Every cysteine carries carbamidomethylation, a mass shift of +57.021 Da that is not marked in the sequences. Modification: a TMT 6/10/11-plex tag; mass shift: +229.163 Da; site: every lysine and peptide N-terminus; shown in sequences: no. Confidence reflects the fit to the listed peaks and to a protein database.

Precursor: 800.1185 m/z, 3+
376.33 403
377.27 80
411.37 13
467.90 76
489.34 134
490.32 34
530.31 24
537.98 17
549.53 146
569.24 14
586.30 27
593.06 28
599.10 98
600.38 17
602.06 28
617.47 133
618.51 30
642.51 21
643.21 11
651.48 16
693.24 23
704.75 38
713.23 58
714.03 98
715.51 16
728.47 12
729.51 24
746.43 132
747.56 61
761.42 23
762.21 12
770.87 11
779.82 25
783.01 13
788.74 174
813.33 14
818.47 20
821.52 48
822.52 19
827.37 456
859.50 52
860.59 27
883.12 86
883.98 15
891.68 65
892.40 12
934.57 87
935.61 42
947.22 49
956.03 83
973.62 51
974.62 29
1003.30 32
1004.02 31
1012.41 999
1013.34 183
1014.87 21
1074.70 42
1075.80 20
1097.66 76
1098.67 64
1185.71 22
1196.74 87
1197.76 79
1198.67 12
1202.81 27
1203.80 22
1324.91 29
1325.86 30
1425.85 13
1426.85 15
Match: QTAYQLYVQTNLEQIK
Confidence in the match: 0.99
Other candidates: none
Modified residues: only the fixed ones
Chemical formula: C103[13C]8H178N24[15N]2O32
Share of listed intensity explained: 74%
Protein: Response regulator (PAPYR_5557, A0ABQ8UH70)
Residues: 2710-2725
Species: Paratrimastix pyriformis
Neutral mass: 2397.334 Da
Peaks accounted for: y1 376.33, y2 489.34, y3 617.47, y4 746.43, y5 859.50, y6 973.62, y7 1074.70, y8 1202.81, y8++ 602.06, b3 530.31, b5 821.52, b6 934.57, b7 1097.66, b7++ 549.53, b8 1196.74, b8++ 599.10, b10 1425.85, b12++ 827.37, b13++ 891.68, b15++ 1012.41, y4-NH3 729.51, y8-NH3 1185.71, y9-H2O++ 642.51, b11-H2O++ 761.42, y1 13C 377.27, y2 13C 490.32, y3 13C 618.51, y4 13C 747.56, b5 13C 822.52, y5 13C 860.59, b6 13C 935.61, y6 13C 974.62, y7 13C 1075.80, b7 13C 1098.67, b8 13C 1197.76, y8 13C 1203.80

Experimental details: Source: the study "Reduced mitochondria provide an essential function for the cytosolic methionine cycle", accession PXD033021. Source species: Paratrimastix pyriformis. Experimental condition: material: cells; tmt channels: differential centrifugation subcellular fractions (LOPIT). The peptides come from proteins digested with trypsin. Acquired on Orbitrap Fusion with CID. Fragments were measured at unit resolution, so match them within 0.5 m/z.